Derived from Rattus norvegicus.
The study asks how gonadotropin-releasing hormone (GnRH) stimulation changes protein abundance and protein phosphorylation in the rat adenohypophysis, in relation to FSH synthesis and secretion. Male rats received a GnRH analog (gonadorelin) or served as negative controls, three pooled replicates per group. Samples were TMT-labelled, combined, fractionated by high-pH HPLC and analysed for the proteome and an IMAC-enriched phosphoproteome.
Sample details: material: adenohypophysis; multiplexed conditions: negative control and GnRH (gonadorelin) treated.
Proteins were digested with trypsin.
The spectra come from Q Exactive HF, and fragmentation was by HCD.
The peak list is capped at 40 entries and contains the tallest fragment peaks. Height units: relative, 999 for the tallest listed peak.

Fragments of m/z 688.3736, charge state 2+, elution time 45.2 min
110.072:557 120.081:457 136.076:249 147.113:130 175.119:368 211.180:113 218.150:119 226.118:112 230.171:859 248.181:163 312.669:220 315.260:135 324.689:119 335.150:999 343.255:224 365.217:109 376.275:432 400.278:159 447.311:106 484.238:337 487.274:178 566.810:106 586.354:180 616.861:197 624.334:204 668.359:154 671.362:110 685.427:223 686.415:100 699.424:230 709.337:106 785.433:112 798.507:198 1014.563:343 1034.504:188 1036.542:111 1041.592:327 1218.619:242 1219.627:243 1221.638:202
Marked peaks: y(1) at 175.12, y(2) at 335.15, b(2) at 400.28, b(3) at 586.35, b(4) at 685.43, b(5) at 798.51, b(7) at 1041.59, whole tag at 230.17
Sequence: (+229.16)-GLWVLQDC(+57.02)R (prob. 98%)
Modified residues: a TMT 6/10/11-plex tag on the N-terminus and carbamidomethylation on C8 | Calculated mass: 1374.7281 Da | Mass error: +3.3 ppm | Matched intensity: 34% | Backbone bonds with an ion: 6 of 8 | Precursor neutral mass: 1374.733 Da | Order not shown by the fragments: G1-L2, Q6-D7